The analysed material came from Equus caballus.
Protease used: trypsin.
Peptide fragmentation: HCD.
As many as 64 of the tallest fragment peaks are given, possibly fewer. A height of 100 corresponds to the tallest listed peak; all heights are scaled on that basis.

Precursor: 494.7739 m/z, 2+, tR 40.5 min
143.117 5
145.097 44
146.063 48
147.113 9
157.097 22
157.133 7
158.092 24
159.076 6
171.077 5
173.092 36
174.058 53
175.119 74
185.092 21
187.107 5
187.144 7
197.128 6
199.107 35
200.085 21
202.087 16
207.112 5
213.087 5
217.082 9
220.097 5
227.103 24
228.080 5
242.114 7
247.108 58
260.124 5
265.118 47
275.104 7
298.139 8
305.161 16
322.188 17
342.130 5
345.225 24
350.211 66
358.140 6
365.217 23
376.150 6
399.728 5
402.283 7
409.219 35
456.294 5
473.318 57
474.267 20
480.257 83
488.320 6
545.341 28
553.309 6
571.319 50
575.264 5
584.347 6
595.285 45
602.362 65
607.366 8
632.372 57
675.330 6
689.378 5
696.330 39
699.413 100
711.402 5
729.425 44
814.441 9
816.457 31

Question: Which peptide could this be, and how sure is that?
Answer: {"TASPSGSLLR": "secure"}

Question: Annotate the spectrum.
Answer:
| m/z | ion |
|---|---|
| 175.119 | y(1) |
| 632.372 | y(6) |
| 729.425 | y(7) |
| 145.097 | a(2) |
| 173.092 | b(2) |
| 816.457 | y(8) |
| 545.341 | y(5) |
| 158.092 | y(1)-17 |
| 365.217 | y(7)^2+ |
| 242.114 | b(3)-18 |
| 488.320 | y(4) |
| 399.728 | y(8)-18^2+ |
| 260.124 | b(3) |

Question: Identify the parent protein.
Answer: Nuclear factor NF-kappa-B p100 subunit (NFKB2, F7CFE2), residues 811 to 820.

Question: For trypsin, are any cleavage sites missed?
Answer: The peptide contains none.

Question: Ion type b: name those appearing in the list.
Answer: b2 and b3.

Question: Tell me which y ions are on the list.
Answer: y1, y4, y5, y6, y7 and y8.